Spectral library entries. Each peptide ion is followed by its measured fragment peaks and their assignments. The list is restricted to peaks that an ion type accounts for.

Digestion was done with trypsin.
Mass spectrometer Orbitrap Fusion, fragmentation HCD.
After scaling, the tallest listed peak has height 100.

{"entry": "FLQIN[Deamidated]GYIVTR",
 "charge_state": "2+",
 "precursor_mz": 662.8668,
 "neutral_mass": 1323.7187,
 "mzs": [120.08, 136.08, 175.12, 214.15, 233.17, 242.15, 261.16, 276.17, 375.23, 389.22, 488.32, 523.79, 708.40, 823.43, 936.51, 1047.55, 1064.57],
 "intensities": [22, 6, 12, 11, 40, 11, 15, 10, 15, 19, 18, 15, 55, 100, 48, 22, 21],
 "annotation": ["imm. F", "imm. Y", "y1", "int LQ-CO", "a2", "int LQ", "b2", "y2", "y3", "b3", "y4", "y9-H2O(2+)", "y6", "y7", "y8", "y9-NH3", "y9"]}
P(correct): 99%

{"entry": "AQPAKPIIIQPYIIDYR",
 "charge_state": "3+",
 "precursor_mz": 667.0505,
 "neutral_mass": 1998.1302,
 "mzs": [169.10, 175.12, 183.08, 183.15, 200.10, 200.14, 211.14, 233.13, 242.15, 261.12, 297.19, 324.23, 338.18, 374.21, 437.31, 453.21, 470.25, 507.33, 525.28, 565.37, 566.29, 620.41, 679.38, 819.51, 842.44, 932.59, 939.49, 1050.53, 1067.55, 1180.64, 1293.72, 1503.86],
 "intensities": [4, 5, 23, 5, 25, 7, 8, 10, 4, 12, 20, 12, 70, 5, 6, 4, 5, 7, 4, 7, 11, 21, 16, 8, 14, 3, 100, 11, 13, 12, 8, 28],
 "annotation": ["int PA", "y1", "b2-NH3", "int PI-CO", "b2", "int AK", "int PI", "int PY-CO", "int IQ", "int PY", "int PAK", "int PII", "y2", "int PYI", "int PIII", "y3", "y7(2+)", "int PAKPI", "y8-H2O(2+)", "int PIIIQ", "y4", "int PAKPII", "y5", "b8", "y6", "b9", "y7", "y8-NH3", "y8", "y9", "y10", "y12"]}
P(correct): 99%

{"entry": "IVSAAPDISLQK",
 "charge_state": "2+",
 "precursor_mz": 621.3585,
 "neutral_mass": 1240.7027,
 "mzs": [129.10, 147.11, 185.16, 213.16, 230.11, 240.13, 258.15, 282.18, 326.17, 329.18, 343.20, 388.25, 400.73, 475.29, 588.37, 800.45, 871.49, 942.52, 1029.56],
 "intensities": [21, 11, 100, 37, 14, 13, 16, 11, 11, 10, 12, 10, 11, 22, 14, 60, 26, 15, 57],
 "annotation": ["y1-H2O", "y1", "a2", "b2", "int SAA", "int AAP", "y2-NH3", "b3-H2O", "int PDI", "int SLQ", "y6-H2O(2+)", "y3", "y7(2+)", "y4", "y5", "y7", "y8", "y9", "y10"]}
P(correct): 99%